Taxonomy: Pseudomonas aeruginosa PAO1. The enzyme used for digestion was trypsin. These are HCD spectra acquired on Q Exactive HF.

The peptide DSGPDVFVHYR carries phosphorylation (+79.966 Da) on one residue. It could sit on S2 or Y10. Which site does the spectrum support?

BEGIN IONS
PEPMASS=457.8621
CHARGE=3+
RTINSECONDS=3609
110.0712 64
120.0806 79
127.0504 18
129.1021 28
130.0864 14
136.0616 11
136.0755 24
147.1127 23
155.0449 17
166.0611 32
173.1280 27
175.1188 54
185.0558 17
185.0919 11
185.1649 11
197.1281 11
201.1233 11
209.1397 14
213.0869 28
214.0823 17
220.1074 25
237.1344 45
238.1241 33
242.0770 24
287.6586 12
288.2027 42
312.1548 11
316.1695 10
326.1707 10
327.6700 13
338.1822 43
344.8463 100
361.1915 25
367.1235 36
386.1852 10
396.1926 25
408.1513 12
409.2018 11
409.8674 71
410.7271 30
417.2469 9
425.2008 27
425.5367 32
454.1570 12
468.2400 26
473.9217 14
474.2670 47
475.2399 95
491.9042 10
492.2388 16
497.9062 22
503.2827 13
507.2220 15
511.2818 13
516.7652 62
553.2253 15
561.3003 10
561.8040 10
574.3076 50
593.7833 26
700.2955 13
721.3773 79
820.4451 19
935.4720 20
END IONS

It sits on S2: DS[Phospho]GPDVFVHYR. y_3 at 475.2399, y_8^2+ at 516.7652 and y_5 at 721.3773 can be matched with the modification on S2, but not with it on Y10.

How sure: 0.99
Ion assignments:
imm H	110.0712
imm F	120.0806
imm Y	136.0755
y_1	175.1188
b_2-H3PO4	185.0558
int(PD-CO)	185.0919
int(VH-CO)	209.1397
int(PD)	213.0869
int(VH)	237.1344
y_3^2+	238.1241
b_3-H3PO4	242.0770
y_4^2+	287.6586
int(PDV)	312.1548
y_2	338.1822
y_8^3+	344.8463
y_5^2+	361.1915
y_6^2+	410.7271
prec-H3PO4^3+	425.2008
prec-H3PO4^3+ iso1	425.5367
b_5-H3PO4	454.1570
y_7^2+	468.2400
y_3	475.2399
y_8^2+	516.7652
b_6-H3PO4	553.2253
y_4	574.3076
b_7-H3PO4	700.2955
y_5	721.3773
y_6	820.4451
y_7	935.4720